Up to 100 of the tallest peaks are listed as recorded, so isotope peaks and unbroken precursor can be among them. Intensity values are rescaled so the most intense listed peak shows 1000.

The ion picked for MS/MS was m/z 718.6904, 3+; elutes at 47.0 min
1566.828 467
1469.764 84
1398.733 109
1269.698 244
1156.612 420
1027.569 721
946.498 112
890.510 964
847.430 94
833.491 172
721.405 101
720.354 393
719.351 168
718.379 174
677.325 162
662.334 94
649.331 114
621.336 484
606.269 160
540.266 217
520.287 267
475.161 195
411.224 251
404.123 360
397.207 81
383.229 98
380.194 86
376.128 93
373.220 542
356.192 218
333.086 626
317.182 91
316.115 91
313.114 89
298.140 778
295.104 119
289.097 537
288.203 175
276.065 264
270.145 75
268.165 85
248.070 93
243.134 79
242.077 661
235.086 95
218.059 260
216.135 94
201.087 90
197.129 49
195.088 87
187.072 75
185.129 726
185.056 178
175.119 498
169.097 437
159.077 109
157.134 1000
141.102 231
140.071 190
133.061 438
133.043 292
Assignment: IADC(cam)GAPAELEHGLVTFPTR
Est. probability: 90%
Alternatives: none in contention
Mods: carbamidomethylation on C4
Molecular formula: C94H148N26O30S
Matched intensity: 74%
Organism: Equus caballus
Measured neutral mass: 2153.049 Da
Order not fixed by the main ion series: I1-A2, D3-A6, L14-V15, P18-T19
Fragment ions: 133.043 (imm C(cam)), 141.102 (int AP-CO), 157.134 (a2), 159.077 (int AD-CO), 169.097 (int AP), 175.119 (y1), 185.129 (b2), 187.072 (int AD), 195.088 (int HG), 201.087 (int AE), 218.059 (int C(cam)G), 243.134 (int EL), 248.070 (int DC(cam)-CO), 276.065 (int DC(cam)), 289.097 (int C(cam)GA), 298.140 (int PAE), 333.086 (int DC(cam)G), 356.192 (y3-NH3), 373.220 (y3), 380.194 (int LEH), 404.123 (int ADC(cam)G), 411.224 (int PAEL), 520.287 (y4), 540.266 (int PAELE), 621.336 (y5), 677.325 (int PAELEH), 833.491 (y7), 890.510 (y8), 1027.569 (y9), 1156.612 (y10), 1269.698 (y11), 1398.733 (y12), 1469.764 (y13), 1566.828 (y14)

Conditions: The biological material was derived from Equus caballus. Sample conditions: material: synovial fluid; health: osteochondrosis; extract: ProteoMiner low-abundance protein enrichment, on-bead tryptic digest. For digestion, trypsin was used. The mass spectrometer used for acquisition was Q Exactive.